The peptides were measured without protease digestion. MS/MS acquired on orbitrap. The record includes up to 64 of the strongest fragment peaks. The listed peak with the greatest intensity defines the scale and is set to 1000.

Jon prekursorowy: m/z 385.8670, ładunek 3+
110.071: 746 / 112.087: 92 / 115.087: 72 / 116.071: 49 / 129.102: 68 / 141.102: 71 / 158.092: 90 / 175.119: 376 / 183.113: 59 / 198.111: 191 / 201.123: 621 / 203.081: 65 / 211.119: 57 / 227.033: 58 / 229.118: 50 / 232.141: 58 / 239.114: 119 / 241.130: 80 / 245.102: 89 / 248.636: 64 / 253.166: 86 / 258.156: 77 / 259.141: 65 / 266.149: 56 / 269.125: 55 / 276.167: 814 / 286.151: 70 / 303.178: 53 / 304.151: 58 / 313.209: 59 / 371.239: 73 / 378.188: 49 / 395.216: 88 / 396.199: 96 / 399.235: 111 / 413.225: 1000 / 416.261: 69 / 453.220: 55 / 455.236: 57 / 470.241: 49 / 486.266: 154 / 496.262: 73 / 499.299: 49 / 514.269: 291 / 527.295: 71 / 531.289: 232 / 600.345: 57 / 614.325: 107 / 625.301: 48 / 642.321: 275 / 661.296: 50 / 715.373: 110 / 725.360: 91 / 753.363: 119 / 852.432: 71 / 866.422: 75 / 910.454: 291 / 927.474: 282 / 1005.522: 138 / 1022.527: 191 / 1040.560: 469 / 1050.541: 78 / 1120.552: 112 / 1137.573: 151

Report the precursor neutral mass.
The calculation (m/z − 1.00728) × 3 returns 1154.579 Da.

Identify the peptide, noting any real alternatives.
{"DLREQTHTR": 0.99}

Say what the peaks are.
Imm-H (110.07) | Imm-R-NH3 (112.09) | y1-NH3 (158.09) | y1 (175.12) | y3-H2O(2+) (198.11) | a2 (201.12) | internal TH-CO (211.12) | b2 (229.12) | internal TH (239.11) | y4-H2O(2+) (248.64) | y2-H2O (258.16) | y2-NH3 (259.14) | y2 (276.17) | internal RE (286.15) | y3-H2O (395.22) | y3-NH3 (396.20) | internal LRE (399.24) | y3 (413.23) | y7-H2O(2+) (455.24) | y4-H2O (496.26) | internal LREQ (527.30) | a5 (614.33) | b5 (642.32) | b6-H2O (725.36) | y6-H2O (753.36) | y7-NH3 (910.45) | y7 (927.47) | y8 (1040.56)